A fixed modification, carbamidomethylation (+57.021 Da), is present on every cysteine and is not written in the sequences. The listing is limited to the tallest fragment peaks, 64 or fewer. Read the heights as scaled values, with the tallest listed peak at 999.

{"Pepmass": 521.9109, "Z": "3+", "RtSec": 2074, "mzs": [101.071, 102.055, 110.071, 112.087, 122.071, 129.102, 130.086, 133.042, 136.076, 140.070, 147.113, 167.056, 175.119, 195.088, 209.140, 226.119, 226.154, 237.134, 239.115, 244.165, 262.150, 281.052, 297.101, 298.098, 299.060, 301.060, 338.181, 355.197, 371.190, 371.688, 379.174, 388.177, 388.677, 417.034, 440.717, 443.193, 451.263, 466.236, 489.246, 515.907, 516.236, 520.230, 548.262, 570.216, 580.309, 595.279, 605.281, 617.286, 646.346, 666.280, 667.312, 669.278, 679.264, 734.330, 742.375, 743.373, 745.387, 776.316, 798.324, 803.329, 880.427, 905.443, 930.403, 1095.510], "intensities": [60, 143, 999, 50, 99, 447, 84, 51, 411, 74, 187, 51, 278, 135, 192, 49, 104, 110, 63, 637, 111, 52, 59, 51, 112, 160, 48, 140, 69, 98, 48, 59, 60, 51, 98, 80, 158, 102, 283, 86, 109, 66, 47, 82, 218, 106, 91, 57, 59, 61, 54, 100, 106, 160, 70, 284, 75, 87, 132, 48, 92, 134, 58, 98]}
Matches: {"ETTHSQHYELYR": "99%"}
Molecular formula: C68H98N20O23
Calculated mass: 1562.7114 Da
Precursor error: -0.3 ppm
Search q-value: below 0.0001
Source protein: Septin (DPMN_159526, A0A9D4IMX2)
Residues: 310-321
Observed mass: 1562.711 Da
Order not fixed by the main ion series: E1-T2, T3-H4, S5-Q6
Identified fragments: immonium Q at 101.07; a1 at 102.06; immonium H at 110.07; immonium R-NH3 at 112.09; immonium Y at 136.08; y1 at 175.12; y2 at 338.18; y6^2 at 440.72; y3 at 451.26; p-H2O^3 at 515.91; p-NH3^3 at 516.24; y8^2 at 548.26; y4 at 580.31; b6-H2O at 666.28; y10^2 at 667.31; y5 at 743.37; b7-H2O at 803.33; y6 at 880.43; y8 at 1095.51

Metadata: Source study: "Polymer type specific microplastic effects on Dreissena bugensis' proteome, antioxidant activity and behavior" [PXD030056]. Sample: Dreissena rostriformis bugensis. Sample conditions: material: digestive gland. Digestion of the proteins employed trypsin. The instrument in this experiment was Q Exactive HF-X.